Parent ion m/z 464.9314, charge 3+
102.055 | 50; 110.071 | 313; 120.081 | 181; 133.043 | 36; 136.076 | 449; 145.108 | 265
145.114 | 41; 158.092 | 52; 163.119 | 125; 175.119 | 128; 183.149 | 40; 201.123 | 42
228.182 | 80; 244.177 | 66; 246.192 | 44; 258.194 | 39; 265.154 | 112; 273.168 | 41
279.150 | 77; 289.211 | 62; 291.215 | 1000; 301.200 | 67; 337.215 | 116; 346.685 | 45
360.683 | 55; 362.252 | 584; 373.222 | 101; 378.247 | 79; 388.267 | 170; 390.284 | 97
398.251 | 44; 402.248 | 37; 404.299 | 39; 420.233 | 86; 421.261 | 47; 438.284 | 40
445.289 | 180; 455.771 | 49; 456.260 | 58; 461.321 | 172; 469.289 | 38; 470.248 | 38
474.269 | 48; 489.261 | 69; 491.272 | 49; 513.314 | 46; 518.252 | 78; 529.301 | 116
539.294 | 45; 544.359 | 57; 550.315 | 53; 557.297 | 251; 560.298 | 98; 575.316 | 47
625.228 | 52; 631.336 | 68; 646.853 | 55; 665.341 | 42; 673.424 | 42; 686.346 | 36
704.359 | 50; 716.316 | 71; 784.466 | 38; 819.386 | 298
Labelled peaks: y1 +K[+144.1021] at 291.22, y2 +A at 362.25, y3 +V at 461.32, b1 +[+144.1021]-V at 244.18, b2 +E at 373.22, b3 +T at 474.27, b4 +T at 575.32, b5 +E at 704.36, b6 +D at 819.39, b3-H2O at 456.26, b5-H2O at 686.35, imm(E) at 102.06, cleaved tag at 145.11
Sequence: [+144.1021]-VETTEDLVAK[+144.1021] (0.99)
PTMs: an iTRAQ 4-plex tag on the N-terminus and an iTRAQ 4-plex tag on K10 | Precursor error: -2.0 ppm | Backbone bonds with an ion: 9 of 9 | Species: Mus musculus | Order not fixed by the main ion series: none

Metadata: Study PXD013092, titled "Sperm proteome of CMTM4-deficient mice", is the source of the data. Sample species: Mus musculus. Experimental condition: material: sperm; itraq mix: Cmtm4 knockout and wild type. The protease here was trypsin. Run on Q Exactive.